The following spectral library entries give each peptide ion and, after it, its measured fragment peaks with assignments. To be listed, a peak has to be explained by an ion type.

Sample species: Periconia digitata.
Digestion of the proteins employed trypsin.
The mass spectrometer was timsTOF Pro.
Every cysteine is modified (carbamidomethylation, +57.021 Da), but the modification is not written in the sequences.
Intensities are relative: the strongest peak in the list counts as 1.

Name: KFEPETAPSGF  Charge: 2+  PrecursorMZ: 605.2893
<peaks>
- [1044.4980, 0.21] [b10]
- [1026.4821, 0.04] [b10-18]
- [987.4690, 0.16] [b9]
- [970.4640, 0.02] [b9-17]
- [934.4030, 0.02] [y9]
- [900.4460, 0.03] [b8]
- [805.3720, 0.10] [y8]
- [803.3880, 1.00] [b7]
- [787.3750, 0.02] [y8-18]
- [785.3790, 0.14] [b7-18]
- [732.3520, 0.16] [b6]
- [715.3370, 0.05] [b6-17]
- [631.3130, 0.04] [b5]
- [596.2850, 0.04] [p-18^2+]
- [513.7430, 0.03] [b10-18^2+]
- [478.2270, 0.07] [y5]
- [407.1880, 0.35] [y4]
- [405.2080, 0.11] [b3]
- [399.1840, 0.06] [int(PETA)]
</peaks>
Posterior probability: 0.99